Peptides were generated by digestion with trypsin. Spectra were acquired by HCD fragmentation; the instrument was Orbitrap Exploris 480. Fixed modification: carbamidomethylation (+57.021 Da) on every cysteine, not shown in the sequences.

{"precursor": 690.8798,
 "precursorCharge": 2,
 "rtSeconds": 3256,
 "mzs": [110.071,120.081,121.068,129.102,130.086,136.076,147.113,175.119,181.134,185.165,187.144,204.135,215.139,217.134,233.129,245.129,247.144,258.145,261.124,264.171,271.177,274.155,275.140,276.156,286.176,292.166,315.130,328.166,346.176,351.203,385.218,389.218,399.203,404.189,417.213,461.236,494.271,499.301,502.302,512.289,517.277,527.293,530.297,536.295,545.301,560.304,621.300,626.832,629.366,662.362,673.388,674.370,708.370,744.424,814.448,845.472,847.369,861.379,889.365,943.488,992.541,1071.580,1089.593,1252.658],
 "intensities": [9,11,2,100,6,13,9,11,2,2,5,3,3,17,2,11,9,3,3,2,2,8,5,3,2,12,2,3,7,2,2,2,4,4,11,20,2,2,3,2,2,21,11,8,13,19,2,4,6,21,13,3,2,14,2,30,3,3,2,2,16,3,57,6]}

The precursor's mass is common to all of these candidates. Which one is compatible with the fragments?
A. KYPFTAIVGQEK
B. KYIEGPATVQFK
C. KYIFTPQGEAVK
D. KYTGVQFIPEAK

A (KYPFTAIVGQEK). A count of matched b and y ions gives 15 for A, 6 for B, 6 for C and 6 for D.

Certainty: almost certain, 99%
Explained peaks: y1-H2O = 129.102 | y10 = 1089.593 | y8 = 845.472 | y4 = 461.236 | y5 = 560.304 | int. PF-CO = 217.134 | y9 = 992.541 | y7 = 744.424 | imm. Y = 136.076 | y6 = 673.388 | y10^2 = 545.301 | b2 = 292.166 | int. PF = 245.129 | int. PFTA = 417.213 | int. PFTAI = 530.297 | imm. F = 120.081 | y1 = 147.113 | b2-H2O = 274.155 | b6-NH3^2 = 346.176 | int. PFTAIV = 629.366 | y1-NH3 = 130.086 | y11 = 1252.658 | b2-NH3 = 275.140 | y11^2 = 626.832 | y2-H2O = 258.145 | y2 = 276.156 | int. YP = 261.124 | y10-H2O = 1071.580 | int. YP-CO = 233.129 | int. TAI = 286.176 | a2 = 264.171 | b3 = 389.218 | b6 = 708.370 | int. GQE = 315.130